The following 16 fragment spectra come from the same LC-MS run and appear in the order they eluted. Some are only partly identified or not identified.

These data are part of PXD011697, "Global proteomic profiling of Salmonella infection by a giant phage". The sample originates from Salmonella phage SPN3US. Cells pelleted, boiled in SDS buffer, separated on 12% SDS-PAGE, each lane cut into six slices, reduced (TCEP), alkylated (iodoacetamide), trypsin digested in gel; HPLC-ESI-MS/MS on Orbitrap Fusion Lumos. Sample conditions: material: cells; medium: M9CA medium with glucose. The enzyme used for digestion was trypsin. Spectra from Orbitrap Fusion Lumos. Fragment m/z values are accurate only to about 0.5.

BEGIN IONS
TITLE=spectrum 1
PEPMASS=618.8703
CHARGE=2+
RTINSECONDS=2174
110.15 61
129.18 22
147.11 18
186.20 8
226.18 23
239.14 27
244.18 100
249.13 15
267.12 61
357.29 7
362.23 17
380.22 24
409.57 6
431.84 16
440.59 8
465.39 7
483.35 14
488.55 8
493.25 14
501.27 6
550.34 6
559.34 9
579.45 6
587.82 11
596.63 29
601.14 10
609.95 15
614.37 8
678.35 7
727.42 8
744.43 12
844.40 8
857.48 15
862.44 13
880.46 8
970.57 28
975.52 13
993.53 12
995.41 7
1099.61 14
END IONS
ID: HEIIK(+57.02)TTLPK
Probability: 90%
Chemical formula: C56H97N15O16
Observed mass: 1235.726 Da
Explained peaks: {"y2": 244.18, "b2": 267.12, "y8": 970.57, "a2": 239.14, "b3": 380.22, "y2-H2O": 226.18, "y1": 147.11, "b3-H2O": 362.23, "b2-H2O": 249.13, "precursor-H2O++": 609.95, "y7": 857.48, "b4": 493.25, "y9": 1099.61, "b7-H2O": 862.44, "b8-H2O": 975.52, "b8": 993.53, "y6": 744.43, "y5": 559.34, "y6-NH3": 727.42, "b7": 880.46, "b5": 678.35, "y3": 357.29, "a4": 465.39, "y9++": 550.34}

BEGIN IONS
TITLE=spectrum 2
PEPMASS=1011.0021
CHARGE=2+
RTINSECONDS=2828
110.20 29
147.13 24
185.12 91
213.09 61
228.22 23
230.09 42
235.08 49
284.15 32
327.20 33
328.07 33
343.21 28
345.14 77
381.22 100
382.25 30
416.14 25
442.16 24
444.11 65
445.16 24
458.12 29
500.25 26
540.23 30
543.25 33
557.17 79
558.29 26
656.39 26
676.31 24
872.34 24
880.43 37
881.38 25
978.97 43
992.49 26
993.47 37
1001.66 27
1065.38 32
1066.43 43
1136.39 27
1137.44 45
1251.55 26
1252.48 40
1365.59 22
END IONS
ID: VINDDVIDAGQGFGTHPHK as its M+1 isotope
Probability: 98%
Chemical formula: C88H134N26O29
Observed mass: 2019.990 Da (M+1 peak)
Explained peaks: {"y3": 381.22, "a2": 185.12, "b5": 557.17, "b2": 213.09, "y8": 880.43, "b3": 327.20, "y10": 1065.38, "y2": 284.15, "y3 isotope": 382.25, "b5-NH3": 540.23, "immonium H": 110.20, "y11": 1136.39, "precursor-H2O++": 1001.66, "y12": 1251.55, "b5 isotope": 558.29, "b6": 656.39, "y4-H2O": 500.25, "y8 isotope": 881.38, "y1": 147.13, "b4": 442.16, "y6": 676.31}

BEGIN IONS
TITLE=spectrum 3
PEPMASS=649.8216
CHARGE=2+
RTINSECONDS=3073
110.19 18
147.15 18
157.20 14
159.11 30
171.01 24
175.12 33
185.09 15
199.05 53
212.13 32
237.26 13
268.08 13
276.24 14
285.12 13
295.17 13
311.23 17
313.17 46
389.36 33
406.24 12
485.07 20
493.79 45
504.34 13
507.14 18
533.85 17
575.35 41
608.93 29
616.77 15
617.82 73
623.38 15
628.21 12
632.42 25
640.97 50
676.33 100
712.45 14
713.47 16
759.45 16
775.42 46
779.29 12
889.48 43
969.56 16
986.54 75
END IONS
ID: (+26.02)-DGNPNVTADITR
Probability: 80%
Observed mass: 1297.629 Da
Explained peaks: {"y6": 676.33, "y9": 986.54, "b2": 199.05, "precursor-H2O++": 640.97, "b3": 313.17, "y7": 775.42, "y9++": 493.79, "y8": 889.48, "y5": 575.35, "y1": 175.12, "y3": 389.36, "a2": 171.01, "b5-NH3": 507.14, "y9-NH3": 969.56, "b6": 623.38, "y2": 276.24, "y1-H2O": 157.20, "y4": 504.34, "a3": 285.12, "b3-H2O": 295.17}

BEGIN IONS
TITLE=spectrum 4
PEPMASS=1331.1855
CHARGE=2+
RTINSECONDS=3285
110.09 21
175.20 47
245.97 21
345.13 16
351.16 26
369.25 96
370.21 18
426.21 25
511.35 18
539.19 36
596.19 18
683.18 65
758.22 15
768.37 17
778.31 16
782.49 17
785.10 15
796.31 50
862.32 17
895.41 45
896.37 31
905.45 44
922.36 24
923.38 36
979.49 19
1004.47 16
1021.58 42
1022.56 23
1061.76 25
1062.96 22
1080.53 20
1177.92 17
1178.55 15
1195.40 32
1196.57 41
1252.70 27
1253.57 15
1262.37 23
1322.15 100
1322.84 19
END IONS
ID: HGC(+57.02)ALGSIVGKDESVEVPSVGGRPPR as its M+1 isotope
Probability: 99%
Chemical formula: C112H186N36O37S
Observed mass: 2660.356 Da (M+1 peak)
Explained peaks: {"y3": 369.25, "b7": 683.18, "b8": 796.31, "y1": 175.20, "b9": 895.41, "y9-NH3": 905.45, "y10": 1021.58, "b5": 539.19, "b12 or b24++": 1195.40, "b9 isotope": 896.37, "y3-H2O": 351.16, "b4": 426.21, "y21++": 1061.76, "y9": 922.36, "y10 isotope": 1022.56, "y25++": 1262.37, "b11": 1080.53, "y3 isotope": 370.21, "b6": 596.19, "a5": 511.35, "a8": 768.37, "y10-NH3": 1004.47, "b8-H2O": 778.31, "b12-NH3": 1178.55}

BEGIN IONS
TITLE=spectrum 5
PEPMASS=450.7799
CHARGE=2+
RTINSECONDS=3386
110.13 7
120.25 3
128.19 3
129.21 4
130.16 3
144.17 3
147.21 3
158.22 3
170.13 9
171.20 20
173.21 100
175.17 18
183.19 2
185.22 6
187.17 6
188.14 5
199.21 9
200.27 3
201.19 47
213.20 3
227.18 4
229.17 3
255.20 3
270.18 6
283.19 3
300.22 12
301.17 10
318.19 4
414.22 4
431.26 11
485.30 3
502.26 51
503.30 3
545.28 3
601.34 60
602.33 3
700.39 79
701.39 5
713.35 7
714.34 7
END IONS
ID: SIVVAIE(+14.02)R
Probability: 90%
Chemical formula: C40H73N11O12
Observed mass: 899.545 Da
Explained peaks: {"a2": 173.21, "y6": 700.39, "y5": 601.34, "y4": 502.26, "b2": 201.19, "y1": 175.17, "b3": 300.22, "y3": 431.26, "y6 isotope": 701.39, "y2": 318.19, "y3-NH3": 414.22, "y4 isotope": 503.30, "y4-NH3": 485.30, "y5 isotope": 602.33, "b2-H2O": 183.19}

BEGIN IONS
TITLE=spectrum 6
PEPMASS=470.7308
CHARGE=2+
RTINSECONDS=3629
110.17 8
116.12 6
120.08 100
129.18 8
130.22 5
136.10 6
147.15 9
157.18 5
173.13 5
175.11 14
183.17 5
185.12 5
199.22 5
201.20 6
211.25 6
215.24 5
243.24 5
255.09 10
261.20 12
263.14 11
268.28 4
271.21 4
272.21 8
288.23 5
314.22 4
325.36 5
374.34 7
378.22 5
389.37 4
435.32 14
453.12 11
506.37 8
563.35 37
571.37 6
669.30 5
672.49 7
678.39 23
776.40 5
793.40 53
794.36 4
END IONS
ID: FN(+0.98)DGAFLR
Probability: 99%
Chemical formula: C43H61N11O13
Observed mass: 939.447 Da
Explained peaks: {"y7": 793.40, "y5": 563.35, "y6": 678.39, "y1": 175.11, "y3": 435.32, "b2": 263.14, "y4": 506.37, "y2": 288.23, "y7-NH3": 776.40, "y1-H2O": 157.18, "b3": 378.22, "y2-NH3": 271.21, "y7 isotope": 794.36}

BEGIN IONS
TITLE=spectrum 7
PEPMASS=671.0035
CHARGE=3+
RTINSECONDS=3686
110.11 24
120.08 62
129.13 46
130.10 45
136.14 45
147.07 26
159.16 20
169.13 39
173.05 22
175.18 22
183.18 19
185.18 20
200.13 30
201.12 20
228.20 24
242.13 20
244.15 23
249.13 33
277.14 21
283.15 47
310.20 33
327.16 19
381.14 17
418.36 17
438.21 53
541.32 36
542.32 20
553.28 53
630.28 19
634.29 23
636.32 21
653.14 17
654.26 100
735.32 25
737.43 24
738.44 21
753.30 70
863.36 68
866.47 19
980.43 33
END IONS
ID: FGDKWTQPANIVTN(+0.98)GAYK
Probability: 99%
Chemical formula: C92H135N23O28
Observed mass: 2009.989 Da
Explained peaks: {"y6": 654.26, "y7": 753.30, "b7": 863.36, "immonium F": 120.08, "y4": 438.21, "y5": 553.28, "y1-H2O": 129.13, "immonium Y": 136.14, "y2": 310.20, "y9": 980.43, "y1": 147.07, "b6": 735.32, "b5": 634.29, "y6-H2O": 636.32, "y5++": 277.14, "immonium W": 159.16, "y8": 866.47, "y3": 381.14}

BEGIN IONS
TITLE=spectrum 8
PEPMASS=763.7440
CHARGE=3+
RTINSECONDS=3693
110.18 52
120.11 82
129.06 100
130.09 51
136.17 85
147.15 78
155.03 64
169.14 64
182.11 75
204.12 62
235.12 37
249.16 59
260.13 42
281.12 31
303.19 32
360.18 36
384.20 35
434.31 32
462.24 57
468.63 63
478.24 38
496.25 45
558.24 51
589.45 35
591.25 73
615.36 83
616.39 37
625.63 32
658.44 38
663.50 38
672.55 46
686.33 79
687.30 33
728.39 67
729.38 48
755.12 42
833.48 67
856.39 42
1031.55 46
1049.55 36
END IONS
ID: (+26.02)-AGLGHEHKPVGSFLFAGPTGVGK
Probability: 85%
Observed mass: 2288.210 Da
Explained peaks: {"y1-H2O": 129.06, "y7": 615.36, "immonium F": 120.11, "y8": 686.33, "y1": 147.15, "b6": 591.25, "y9": 833.48, "b7": 728.39, "b2": 155.03, "y2": 204.12, "b5": 462.24, "immonium H": 110.18, "y6": 558.24, "b13++": 672.55, "b8": 856.39, "y7 isotope": 616.39, "y4": 360.18, "y8 isotope": 687.30, "y3": 303.19}

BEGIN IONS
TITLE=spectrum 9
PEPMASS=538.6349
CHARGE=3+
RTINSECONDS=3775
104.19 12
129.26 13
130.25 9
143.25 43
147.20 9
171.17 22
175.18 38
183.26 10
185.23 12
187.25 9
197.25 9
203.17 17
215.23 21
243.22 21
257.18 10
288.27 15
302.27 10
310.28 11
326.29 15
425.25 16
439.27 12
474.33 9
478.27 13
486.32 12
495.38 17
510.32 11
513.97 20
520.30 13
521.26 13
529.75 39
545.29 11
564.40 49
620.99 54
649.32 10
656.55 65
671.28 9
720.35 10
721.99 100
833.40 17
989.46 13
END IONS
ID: AVMALTALAPDRIDR as its M+1 isotope
Probability: 99%
Chemical formula: C69H121N21O21S
Observed mass: 1612.883 Da (M+1 peak)
Explained peaks: {"y13++": 721.99, "y12++": 656.55, "y11++": 620.99, "y10++": 564.40, "a2": 143.25, "y1": 175.18, "b2": 171.17, "y9++": 513.97, "y8++": 478.27, "immonium M": 104.19, "b5": 486.32, "b3": 302.27, "b14++": 720.35}

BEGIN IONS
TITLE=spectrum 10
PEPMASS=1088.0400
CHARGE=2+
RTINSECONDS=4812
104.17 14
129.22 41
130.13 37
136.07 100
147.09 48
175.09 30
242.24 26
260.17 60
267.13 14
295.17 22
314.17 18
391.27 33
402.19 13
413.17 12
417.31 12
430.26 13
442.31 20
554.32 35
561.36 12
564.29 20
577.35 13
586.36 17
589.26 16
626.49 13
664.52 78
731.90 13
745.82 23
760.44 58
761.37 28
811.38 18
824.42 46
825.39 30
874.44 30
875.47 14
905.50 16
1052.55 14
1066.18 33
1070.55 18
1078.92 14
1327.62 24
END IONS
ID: (+26.02)-TGEQFERPVTVGYMYMLK
Probability: 80%
Observed mass: 2174.065 Da
Explained peaks: {"immonium Y": 136.07, "b12++": 664.52, "y2": 260.17, "y1": 147.09, "y1-H2O": 129.22, "y4": 554.32, "y3": 391.27, "b7": 874.44, "y2-H2O": 242.24, "b12": 1327.62, "b13++": 745.82, "b4": 442.31, "b9": 1070.55, "b3": 314.17, "b14++": 811.38, "b10++": 586.36, "b5": 589.26, "y7": 905.50, "immonium M": 104.17, "precursor-H2O++": 1078.92, "b9-H2O": 1052.55, "b7 isotope": 875.47, "a5": 561.36}

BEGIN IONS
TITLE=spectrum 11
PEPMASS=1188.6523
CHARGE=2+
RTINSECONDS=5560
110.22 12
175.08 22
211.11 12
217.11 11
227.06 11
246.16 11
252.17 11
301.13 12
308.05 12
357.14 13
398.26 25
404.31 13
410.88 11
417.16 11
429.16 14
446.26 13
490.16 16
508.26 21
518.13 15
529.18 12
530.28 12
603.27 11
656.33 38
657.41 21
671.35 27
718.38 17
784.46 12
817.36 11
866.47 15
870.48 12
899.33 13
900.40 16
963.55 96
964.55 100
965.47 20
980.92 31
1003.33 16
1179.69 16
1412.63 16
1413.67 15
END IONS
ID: EIQHYLDTGELLPPLPLAEVK as its M+1 isotope
Probability: 99%
Chemical formula: C110H175N25O33
Observed mass: 2375.290 Da (M+1 peak)
Explained peaks: {"y9": 963.55, "y6": 656.33, "b5": 671.35, "b4": 508.26, "y6 isotope": 657.41, "b4-H2O": 490.16, "y18++": 1003.33, "b12": 1412.63, "b12 isotope": 1413.67, "y8": 866.47, "y4-NH3": 429.16, "y3-H2O": 357.14, "b7": 899.33, "y4": 446.26, "b6": 784.46, "immonium H": 110.22, "y2": 246.16}

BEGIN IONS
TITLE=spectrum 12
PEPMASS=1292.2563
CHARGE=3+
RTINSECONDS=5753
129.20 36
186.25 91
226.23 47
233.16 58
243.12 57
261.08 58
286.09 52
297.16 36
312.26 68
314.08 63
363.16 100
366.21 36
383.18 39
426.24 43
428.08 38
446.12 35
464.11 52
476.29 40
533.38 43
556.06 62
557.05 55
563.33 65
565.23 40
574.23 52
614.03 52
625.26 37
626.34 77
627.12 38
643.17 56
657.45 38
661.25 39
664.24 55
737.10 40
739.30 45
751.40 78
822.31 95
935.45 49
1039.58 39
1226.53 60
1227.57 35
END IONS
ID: EMANQSIC(+57.02)ATC(+57.02)MGDLIYNLSEGTSPGHLASTSISEK as its M+2 isotope
Probability: 90%
Chemical formula: C159H258N44O60S4
Organism: Salmonella phage
Observed mass: 3873.747 Da (M+2 peak)
Explained peaks: {"y3": 363.16, "y8": 822.31, "y7": 751.40, "y5": 563.33, "b3-H2O": 314.08, "y12": 1226.53, "b2": 261.08, "a2": 233.16, "y6": 664.24, "b5": 574.23, "y12++": 614.03, "y9": 935.45, "y4": 476.29, "y11++": 565.23, "b6": 661.25, "y20++": 1039.58, "y13++": 657.45, "b4": 446.12, "y12 isotope": 1227.57}

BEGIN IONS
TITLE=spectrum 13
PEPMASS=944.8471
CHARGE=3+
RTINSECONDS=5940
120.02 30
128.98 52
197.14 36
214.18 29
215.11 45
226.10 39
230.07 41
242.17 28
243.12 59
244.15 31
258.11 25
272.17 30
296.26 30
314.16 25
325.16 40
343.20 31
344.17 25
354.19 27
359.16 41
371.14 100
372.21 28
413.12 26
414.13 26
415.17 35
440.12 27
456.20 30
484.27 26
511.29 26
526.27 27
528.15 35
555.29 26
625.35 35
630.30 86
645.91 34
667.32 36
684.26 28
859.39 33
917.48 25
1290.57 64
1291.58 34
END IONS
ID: LEQIEATETAGITALPGAVDLLNHLNK as its M+1 isotope
Probability: 90%
Chemical formula: C124H207N33O42
Observed mass: 2831.519 Da (M+1 peak)
Explained peaks: {"b3": 371.14, "y12": 1290.57, "b2": 243.12, "y1-H2O": 128.98, "a2": 215.11, "b6-NH3": 667.32, "y5": 625.35, "y12 isotope": 1291.58, "y12++": 645.91, "a3": 343.20, "a4": 456.20, "b3 isotope": 372.21, "b6": 684.26, "b3-NH3": 354.19, "y15+++": 526.27, "y4": 511.29, "b4": 484.27}

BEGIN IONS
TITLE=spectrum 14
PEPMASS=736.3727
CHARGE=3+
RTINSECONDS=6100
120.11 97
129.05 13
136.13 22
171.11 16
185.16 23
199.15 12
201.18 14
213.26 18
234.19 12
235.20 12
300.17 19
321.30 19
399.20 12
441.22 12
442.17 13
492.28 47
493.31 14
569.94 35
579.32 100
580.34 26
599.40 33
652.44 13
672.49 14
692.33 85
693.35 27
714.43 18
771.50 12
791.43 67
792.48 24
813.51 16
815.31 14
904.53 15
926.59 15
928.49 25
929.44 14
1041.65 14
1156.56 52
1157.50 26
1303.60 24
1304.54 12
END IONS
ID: (+26.02)-DGTSFSHGLIDFIVLSGNSSK
Probability: 65%
Observed mass: 2206.096 Da
Explained peaks: {"y6": 579.32, "immonium F": 120.11, "y7": 692.33, "y8": 791.43, "b11": 1156.56, "y5": 492.28, "b11-H2O++": 569.94, "y7 isotope": 693.35, "b11 isotope": 1157.50, "y6 isotope": 580.34, "b9": 928.49, "b12": 1303.60, "y8 isotope": 792.48, "y3": 321.30, "b3": 300.17, "a2": 171.11, "y9": 904.53, "b8": 815.31, "b10": 1041.65, "y5 isotope": 493.31, "b9 isotope": 929.44, "b12++": 652.44, "y1-H2O": 129.05, "b2": 199.15, "y2": 234.19, "b12 isotope": 1304.54}

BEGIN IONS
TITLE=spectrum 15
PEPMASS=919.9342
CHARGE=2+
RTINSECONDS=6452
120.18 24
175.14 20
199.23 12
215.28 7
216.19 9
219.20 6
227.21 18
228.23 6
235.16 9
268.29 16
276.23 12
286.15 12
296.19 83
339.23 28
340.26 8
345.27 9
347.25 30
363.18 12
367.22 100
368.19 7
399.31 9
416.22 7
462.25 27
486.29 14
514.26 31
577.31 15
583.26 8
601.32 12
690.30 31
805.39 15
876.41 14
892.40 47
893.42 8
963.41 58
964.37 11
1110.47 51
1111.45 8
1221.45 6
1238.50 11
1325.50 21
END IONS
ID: (-18.01)-ELAAFSQFASDLDDATR
Probability: 75%
Observed mass: 1837.854 Da
Explained peaks: {"b4": 367.22, "b3": 296.19, "y9": 963.41, "y10": 1110.47, "y8": 892.40, "b5": 514.26, "y6": 690.30, "y3": 347.25, "a4": 339.23, "y4": 462.25, "immonium F": 120.18, "y12": 1325.50, "y1": 175.14, "a3": 268.29, "y5": 577.31, "y7": 805.39, "b8": 876.41, "a5": 486.29, "b6": 601.32, "y2": 276.23, "y9 isotope": 964.37, "y11": 1238.50, "y8 isotope": 893.42, "b6-H2O": 583.26, "y10 isotope": 1111.45, "b4 isotope": 368.19, "y11-NH3": 1221.45}

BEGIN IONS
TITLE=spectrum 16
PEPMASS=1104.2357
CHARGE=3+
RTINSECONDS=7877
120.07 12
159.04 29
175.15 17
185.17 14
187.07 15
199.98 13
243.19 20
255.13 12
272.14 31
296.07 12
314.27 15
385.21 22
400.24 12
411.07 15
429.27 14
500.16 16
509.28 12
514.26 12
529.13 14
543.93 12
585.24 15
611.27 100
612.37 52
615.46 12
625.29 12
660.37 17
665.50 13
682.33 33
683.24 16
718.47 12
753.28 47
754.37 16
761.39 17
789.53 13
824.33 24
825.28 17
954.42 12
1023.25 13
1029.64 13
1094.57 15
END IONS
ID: ELWAGMTPPLLSSFEIEALEAAQAAAPELPR as its M+2 isotope
Probability: 99%
Chemical formula: C150H234N36O46S
Observed mass: 3309.685 Da (M+2 peak)
Explained peaks: {"y5": 611.27, "y5 isotope": 612.37, "y7": 753.28, "y6": 682.33, "y2": 272.14, "immonium W": 159.04, "y8": 824.33, "y3": 385.21, "b2": 243.19, "y1": 175.15, "a7": 761.39, "y7 isotope": 754.37, "y6 isotope": 683.24, "b4": 500.16, "y11": 1094.57, "b3-H2O": 411.07, "b3": 429.27, "y2-NH3": 255.13, "immonium F": 120.07, "y4": 514.26}